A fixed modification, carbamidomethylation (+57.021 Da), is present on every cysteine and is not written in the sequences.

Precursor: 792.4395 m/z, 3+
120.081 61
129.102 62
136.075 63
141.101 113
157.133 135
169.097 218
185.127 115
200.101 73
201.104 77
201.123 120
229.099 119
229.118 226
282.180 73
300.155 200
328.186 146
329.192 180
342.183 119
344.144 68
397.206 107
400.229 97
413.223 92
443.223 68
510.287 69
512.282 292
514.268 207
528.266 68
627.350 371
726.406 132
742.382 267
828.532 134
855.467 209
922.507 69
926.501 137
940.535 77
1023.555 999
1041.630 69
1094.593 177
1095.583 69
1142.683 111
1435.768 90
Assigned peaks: internal AP-CO (141.101) | a2 (157.133) | internal AP (169.097) | b2 (185.127) | internal PM-CO (201.104) | internal LD-CO (201.123) | internal PM (229.099) | internal LD (229.118) | internal LAP (282.180) | b3 (300.155) | internal LDV (328.186) | y3 (329.192) | internal PML (342.183) | internal DLD (344.144) | internal PALD (397.206) | y4 (400.229) | internal PMLA (413.223) | internal PALDL (510.287) | y10++ (512.282) | y5 (514.268) | b5 (528.266) | y6 (627.350) | b7 (726.406) | y7 (742.382) | y8 (855.467) | y9 (926.501) | b9 (940.535) | y10 (1023.555) | y11 (1094.593) | y14 (1435.768)
Call: ALDLDVVLTPMLAPALDLNAPGR
Certainty: 0.99
Mods: none; Molecular formula: C106H179N27O32S; Monoisotopic mass: 2374.2930 Da; Precursor mass error: +1.5 ppm; Share of listed intensity explained: 87%; Bonds covered: 14 of 22; Protein: Fatty-acid amide hydrolase 1 (FAAH, O00519); Protein's organism: Homo sapiens

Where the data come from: Species sampled: Homo sapiens. Sample conditions: material: ejaculated spermatozoa. The digesting enzyme was trypsin. Peptide fragmentation: HCD.